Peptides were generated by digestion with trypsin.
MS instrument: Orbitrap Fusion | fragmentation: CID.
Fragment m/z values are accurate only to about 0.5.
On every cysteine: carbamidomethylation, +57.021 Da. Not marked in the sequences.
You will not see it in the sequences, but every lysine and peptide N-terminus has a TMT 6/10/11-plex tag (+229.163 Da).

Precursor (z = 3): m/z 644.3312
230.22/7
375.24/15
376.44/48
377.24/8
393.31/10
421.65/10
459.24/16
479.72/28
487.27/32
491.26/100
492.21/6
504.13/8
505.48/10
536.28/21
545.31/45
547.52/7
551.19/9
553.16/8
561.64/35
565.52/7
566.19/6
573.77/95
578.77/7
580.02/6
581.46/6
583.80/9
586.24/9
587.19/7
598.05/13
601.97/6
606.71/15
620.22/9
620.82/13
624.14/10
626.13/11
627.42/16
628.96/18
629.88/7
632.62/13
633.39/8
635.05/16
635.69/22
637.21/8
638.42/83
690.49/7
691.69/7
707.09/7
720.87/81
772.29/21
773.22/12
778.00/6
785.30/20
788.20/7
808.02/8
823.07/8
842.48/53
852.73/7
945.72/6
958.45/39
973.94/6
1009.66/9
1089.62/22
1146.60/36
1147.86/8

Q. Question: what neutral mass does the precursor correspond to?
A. Computed: 1929.972 Da. Method: (m/z − 1.00728) × 3.

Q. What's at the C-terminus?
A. Lysine (K).

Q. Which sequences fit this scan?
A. LGDGAEWMGFFDK
Certainty: near certain

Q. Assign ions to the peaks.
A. 376.44 y1 | 491.26 y2 | 638.42 y3 | 785.30 y4 | 393.31 y4^2+ | 842.48 y5 | 772.29 b6 | 958.45 b7 | 479.72 b7^2+ | 1089.62 b8 | 545.31 b8^2+ | 1146.60 b9 | 573.77 b9^2+ | 720.87 b11^2+ | 536.28 b8-H2O^2+ | 487.27 y6^2+ or a3 | 377.24 y1 iso1 | 492.21 y2 iso1 | 773.22 b6 iso1

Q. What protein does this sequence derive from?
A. P-loop nucleoside triphosphate hydrolase superfamily protein (PAPYR_2633, A0ABQ8UPS1), residues 138 to 150.

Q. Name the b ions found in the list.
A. b6, b7, b8, b9 and b11.